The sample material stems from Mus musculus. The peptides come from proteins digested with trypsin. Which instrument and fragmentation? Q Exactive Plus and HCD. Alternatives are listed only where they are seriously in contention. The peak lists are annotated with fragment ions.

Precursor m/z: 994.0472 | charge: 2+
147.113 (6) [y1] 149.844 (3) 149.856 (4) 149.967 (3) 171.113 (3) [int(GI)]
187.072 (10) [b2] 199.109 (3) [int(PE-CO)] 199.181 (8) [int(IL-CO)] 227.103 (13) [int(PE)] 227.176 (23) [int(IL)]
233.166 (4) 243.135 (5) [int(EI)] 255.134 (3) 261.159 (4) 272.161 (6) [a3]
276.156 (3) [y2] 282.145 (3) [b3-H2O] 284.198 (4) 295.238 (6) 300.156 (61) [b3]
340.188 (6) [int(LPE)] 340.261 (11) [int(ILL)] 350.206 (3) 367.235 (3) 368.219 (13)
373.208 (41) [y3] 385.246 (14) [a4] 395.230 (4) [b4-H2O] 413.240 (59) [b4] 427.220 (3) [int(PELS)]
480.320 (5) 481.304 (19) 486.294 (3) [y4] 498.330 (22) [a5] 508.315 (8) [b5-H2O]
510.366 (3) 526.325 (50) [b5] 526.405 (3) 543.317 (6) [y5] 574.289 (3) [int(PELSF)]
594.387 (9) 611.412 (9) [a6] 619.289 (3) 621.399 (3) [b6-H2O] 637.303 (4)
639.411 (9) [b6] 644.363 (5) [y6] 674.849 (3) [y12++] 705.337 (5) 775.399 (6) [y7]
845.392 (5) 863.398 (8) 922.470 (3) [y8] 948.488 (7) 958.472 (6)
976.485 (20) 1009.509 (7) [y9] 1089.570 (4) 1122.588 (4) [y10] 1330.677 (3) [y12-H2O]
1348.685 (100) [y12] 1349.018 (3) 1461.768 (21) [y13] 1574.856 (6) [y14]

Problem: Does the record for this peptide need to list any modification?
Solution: No, there is none to report.

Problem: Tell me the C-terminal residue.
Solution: Lysine [K].

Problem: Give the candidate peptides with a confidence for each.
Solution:
* GEILLLPELSFMTGIPEK (99%)

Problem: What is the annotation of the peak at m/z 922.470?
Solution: Peak at m/z 922.470, assigned y8: the last 8 residues (FMTGIPEK), charge 1+.

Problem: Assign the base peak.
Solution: The ion at m/z 1348.685 is y12, corresponding to the last 12 residues (PELSFMTGIPEK), charge 1+.